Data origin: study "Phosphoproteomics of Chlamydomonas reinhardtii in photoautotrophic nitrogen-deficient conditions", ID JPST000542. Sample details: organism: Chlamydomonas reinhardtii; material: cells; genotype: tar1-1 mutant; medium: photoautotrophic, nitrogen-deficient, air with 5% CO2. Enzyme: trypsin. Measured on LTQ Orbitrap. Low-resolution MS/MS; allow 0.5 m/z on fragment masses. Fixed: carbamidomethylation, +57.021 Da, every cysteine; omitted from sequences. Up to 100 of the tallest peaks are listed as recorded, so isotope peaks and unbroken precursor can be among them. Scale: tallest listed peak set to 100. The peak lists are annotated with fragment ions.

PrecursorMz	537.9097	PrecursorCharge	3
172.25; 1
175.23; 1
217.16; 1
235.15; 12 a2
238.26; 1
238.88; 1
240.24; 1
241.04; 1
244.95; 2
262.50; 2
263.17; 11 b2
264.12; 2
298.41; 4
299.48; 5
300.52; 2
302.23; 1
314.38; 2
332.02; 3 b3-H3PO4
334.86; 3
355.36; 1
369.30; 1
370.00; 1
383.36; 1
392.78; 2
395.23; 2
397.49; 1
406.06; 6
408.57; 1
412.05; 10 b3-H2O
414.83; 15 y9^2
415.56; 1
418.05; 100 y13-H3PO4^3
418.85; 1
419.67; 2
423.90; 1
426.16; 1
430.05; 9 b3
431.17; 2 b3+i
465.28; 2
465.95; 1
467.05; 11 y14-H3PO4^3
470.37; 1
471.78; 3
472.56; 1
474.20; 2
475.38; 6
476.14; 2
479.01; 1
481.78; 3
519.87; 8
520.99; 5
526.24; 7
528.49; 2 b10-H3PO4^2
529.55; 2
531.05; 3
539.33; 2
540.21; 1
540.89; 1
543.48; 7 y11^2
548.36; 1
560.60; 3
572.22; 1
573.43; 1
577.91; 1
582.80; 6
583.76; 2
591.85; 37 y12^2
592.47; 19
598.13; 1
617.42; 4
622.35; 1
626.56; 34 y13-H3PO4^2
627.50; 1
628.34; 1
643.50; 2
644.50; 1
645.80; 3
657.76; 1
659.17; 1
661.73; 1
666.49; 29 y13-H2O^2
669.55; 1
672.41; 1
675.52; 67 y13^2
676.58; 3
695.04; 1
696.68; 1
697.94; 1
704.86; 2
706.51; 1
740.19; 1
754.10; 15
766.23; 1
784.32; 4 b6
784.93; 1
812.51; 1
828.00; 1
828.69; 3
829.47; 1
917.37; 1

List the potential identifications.
DFS(+79.97)PTRPGTNGPSAK - confident, 99%

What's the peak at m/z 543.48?
m/z: 543.48 | Ion: y11^2 | Description: the last 11 residues (TRPGTNGPSAK), charge 2+